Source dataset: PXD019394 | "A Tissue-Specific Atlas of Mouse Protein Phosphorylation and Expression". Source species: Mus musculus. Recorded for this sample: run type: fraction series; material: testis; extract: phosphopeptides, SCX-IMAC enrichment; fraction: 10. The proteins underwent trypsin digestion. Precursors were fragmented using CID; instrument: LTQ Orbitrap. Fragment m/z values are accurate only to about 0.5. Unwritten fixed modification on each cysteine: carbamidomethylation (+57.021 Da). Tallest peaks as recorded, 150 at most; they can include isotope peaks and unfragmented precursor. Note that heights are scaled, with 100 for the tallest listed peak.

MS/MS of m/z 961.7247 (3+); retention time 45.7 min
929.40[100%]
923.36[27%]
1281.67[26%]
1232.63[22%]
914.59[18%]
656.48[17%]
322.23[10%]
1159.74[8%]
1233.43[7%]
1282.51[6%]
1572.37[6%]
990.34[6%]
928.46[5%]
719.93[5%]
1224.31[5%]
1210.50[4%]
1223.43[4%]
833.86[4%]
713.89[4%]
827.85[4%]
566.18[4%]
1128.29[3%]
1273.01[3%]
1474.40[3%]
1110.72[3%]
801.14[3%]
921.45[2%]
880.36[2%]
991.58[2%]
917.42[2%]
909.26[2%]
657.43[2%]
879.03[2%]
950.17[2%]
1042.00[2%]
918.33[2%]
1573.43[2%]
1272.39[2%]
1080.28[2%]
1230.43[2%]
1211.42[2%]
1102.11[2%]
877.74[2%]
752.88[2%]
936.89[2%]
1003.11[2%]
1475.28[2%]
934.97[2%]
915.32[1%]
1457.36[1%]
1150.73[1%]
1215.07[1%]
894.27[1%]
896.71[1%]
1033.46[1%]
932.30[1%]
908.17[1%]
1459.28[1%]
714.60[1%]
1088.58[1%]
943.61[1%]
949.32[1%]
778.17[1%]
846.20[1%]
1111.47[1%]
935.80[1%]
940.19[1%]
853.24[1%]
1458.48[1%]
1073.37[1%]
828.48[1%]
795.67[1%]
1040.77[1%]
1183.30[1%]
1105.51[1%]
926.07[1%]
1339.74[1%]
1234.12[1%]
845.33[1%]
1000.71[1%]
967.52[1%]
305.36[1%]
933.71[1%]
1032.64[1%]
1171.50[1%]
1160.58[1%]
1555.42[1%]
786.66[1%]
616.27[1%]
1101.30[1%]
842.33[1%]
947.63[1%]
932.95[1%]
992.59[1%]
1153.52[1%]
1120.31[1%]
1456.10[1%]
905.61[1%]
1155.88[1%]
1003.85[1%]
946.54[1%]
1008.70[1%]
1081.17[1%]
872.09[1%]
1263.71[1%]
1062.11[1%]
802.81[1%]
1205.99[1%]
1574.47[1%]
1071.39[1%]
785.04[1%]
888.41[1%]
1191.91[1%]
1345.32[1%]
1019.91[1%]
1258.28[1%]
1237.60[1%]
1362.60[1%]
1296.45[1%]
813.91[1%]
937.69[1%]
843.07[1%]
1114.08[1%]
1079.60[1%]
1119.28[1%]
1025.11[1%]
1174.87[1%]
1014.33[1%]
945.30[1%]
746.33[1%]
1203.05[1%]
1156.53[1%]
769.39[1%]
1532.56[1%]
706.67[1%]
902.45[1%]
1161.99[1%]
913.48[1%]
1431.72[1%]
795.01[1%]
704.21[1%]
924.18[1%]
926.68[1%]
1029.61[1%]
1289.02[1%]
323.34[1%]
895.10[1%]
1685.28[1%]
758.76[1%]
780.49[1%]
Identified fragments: [(322.23, "y2 +FR"), (566.18, "y4 +ED"), (713.89, "y11²⁺"), (1128.29, "y17²⁺"), (1572.37, "b13"), (921.45, "b15²⁺ +LR"), (1159.74, "b19²⁺"), (1224.31, "b20²⁺ +E"), (1281.67, "b21²⁺ +D"), (801.14, "y19-H3PO4³⁺"), (1474.40, "b13-H3PO4"), (1110.72, "b19-H3PO4²⁺"), (1232.63, "b21-H3PO4²⁺"), (656.48, "y10²⁺ or b11-NH3²⁺"), (929.40, "precursor-H3PO4³⁺"), (1475.28, "b13-H3PO4+i"), (1573.43, "b13+i")]
Plausible peptides:
- [-17.0265]-QASDEDFRTS[+79.9663]QEDLRYPTDEDFR, leaning
- [-17.0265]-QAS[+79.9663]DEDFRTSQEDLRYPTDEDFR, doubtful
- [-17.0265]-QASDEDFRT[+79.9663]SQEDLRYPTDEDFR, doubtful
The fragments leave the site open.
Protein: RNA-binding protein 12B-A (Rbm12b1, Q80YR9)